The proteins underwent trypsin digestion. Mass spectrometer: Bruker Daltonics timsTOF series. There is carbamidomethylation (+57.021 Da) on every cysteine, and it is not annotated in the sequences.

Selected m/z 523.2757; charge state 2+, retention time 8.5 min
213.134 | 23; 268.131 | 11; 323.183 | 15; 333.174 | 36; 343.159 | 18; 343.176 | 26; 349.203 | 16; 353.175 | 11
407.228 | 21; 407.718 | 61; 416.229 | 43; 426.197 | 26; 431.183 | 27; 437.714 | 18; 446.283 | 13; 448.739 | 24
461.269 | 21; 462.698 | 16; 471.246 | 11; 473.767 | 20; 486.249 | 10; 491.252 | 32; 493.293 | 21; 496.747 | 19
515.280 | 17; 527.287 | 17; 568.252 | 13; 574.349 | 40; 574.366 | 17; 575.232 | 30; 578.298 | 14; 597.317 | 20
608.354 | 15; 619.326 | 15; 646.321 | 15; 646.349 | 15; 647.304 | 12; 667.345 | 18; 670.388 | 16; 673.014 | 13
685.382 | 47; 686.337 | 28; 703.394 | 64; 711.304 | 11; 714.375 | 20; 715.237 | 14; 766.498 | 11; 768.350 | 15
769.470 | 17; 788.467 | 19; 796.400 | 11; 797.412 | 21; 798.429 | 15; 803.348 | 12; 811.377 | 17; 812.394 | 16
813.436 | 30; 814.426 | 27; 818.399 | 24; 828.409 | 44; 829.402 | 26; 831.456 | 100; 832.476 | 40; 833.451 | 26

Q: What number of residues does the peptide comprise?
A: It has 9 residues.

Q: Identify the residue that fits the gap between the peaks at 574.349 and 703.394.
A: Measured gap 129.045 versus residue mass 129.043: a match to glutamate (E).

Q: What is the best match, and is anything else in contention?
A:
1) DVQELKDAK (high)

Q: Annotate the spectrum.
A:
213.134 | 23 [?]; 268.131 | 11 [?]; 323.183 | 15 [?]; 333.174 | 36 [y3]; 343.159 | 18 [b3]; 343.176 | 26 [?]; 349.203 | 16 [?]; 353.175 | 11 [?]
407.228 | 21 [y7-H2O++]; 407.718 | 61 [y7-NH3++]; 416.229 | 43 [y7++]; 426.197 | 26 [?]; 431.183 | 27 [?]; 437.714 | 18 [?]; 446.283 | 13 [?]; 448.739 | 24 [?]
461.269 | 21 [y4]; 462.698 | 16 [?]; 471.246 | 11 [?]; 473.767 | 20 [?]; 486.249 | 10 [?]; 491.252 | 32 [?]; 493.293 | 21 [?]; 496.747 | 19 [?]
515.280 | 17 [?]; 527.287 | 17 [?]; 568.252 | 13 [?]; 574.349 | 40 [y5]; 574.366 | 17 [?]; 575.232 | 30 [?]; 578.298 | 14 [?]; 597.317 | 20 [?]
608.354 | 15 [?]; 619.326 | 15 [?]; 646.321 | 15 [?]; 646.349 | 15 [?]; 647.304 | 12 [?]; 667.345 | 18 [?]; 670.388 | 16 [?]; 673.014 | 13 [?]
685.382 | 47 [y6-H2O]; 686.337 | 28 [?]; 703.394 | 64 [y6]; 711.304 | 11 [?]; 714.375 | 20 [?]; 715.237 | 14 [?]; 766.498 | 11 [?]; 768.350 | 15 [?]
769.470 | 17 [?]; 788.467 | 19 [?]; 796.400 | 11 [?]; 797.412 | 21 [?]; 798.429 | 15 [?]; 803.348 | 12 [?]; 811.377 | 17 [b7-NH3]; 812.394 | 16 [?]
813.436 | 30 [y7-H2O]; 814.426 | 27 [y7-NH3]; 818.399 | 24 [?]; 828.409 | 44 [b7]; 829.402 | 26 [?]; 831.456 | 100 [y7]; 832.476 | 40 [?]; 833.451 | 26 [?]

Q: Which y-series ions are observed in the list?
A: y3, y4, y5, y6 and y7.